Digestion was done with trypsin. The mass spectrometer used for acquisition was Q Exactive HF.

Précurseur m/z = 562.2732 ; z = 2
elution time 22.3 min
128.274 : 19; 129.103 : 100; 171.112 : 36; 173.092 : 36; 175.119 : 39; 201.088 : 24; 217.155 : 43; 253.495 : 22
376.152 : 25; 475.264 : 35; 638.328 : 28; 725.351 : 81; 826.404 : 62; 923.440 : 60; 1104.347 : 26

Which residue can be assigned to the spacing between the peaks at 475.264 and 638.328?
A residue mass of 163.063, that of tyrosine (Y), matches the observed gap of 163.064.

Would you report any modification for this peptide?
Negative.

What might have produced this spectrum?
AEPTSYQATR (confidence 99%)

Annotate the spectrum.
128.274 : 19 [?]; 129.103 : 100 [?]; 171.112 : 36 [?]; 173.092 : 36 [a2]; 175.119 : 39 [y1]; 201.088 : 24 [b2]; 217.155 : 43 [?]; 253.495 : 22 [?]
376.152 : 25 [?]; 475.264 : 35 [y4]; 638.328 : 28 [y5]; 725.351 : 81 [y6]; 826.404 : 62 [y7]; 923.440 : 60 [y8]; 1104.347 : 26 [?]